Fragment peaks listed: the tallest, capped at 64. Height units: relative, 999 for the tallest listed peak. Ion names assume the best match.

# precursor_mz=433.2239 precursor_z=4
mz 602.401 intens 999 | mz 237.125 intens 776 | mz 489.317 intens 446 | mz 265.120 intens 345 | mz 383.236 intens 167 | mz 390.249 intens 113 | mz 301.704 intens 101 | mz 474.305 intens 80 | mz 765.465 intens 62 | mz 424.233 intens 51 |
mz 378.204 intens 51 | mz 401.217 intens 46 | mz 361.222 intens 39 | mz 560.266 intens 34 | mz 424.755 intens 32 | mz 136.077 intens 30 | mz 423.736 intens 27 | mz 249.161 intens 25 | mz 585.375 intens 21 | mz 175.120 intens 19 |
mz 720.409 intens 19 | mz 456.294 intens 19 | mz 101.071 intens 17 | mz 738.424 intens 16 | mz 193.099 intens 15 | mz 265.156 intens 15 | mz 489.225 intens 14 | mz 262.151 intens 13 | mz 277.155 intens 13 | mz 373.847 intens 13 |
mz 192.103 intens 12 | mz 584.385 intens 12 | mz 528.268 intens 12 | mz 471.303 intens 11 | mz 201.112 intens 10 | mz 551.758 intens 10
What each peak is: 175.120: y1 +R | 401.217: y3 +PE | 201.112: y3(2+) | 560.266: b9(2+) | 373.847: b9(3+) | 551.758: b9-17(2+)
Peptide call: KRETDM[Oxidation]RGEPLPER
Chance of being right: 0.60
Other candidates: anything else (0.40)
Looks chimeric with: TYIVSRK/2 at m/z 433.76, with 265.120: b2 | 378.204: b3 | 390.249: y3 | 489.317: y4 | 602.401: y5 | 720.409: b6 | 765.465: y6

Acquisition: Species of origin: Acididesulfobacillus acetoxydans. The sample: strain: DSM 29876; material: cells; medium: anoxic basal medium with glycerol and yeast extract; time: mid-exponential phase; treatment: sulfate as electron acceptor (20 mM sulfate). The peptides come from proteins digested with trypsin. Instrument = Orbitrap Exploris 480; fragmentation = HCD.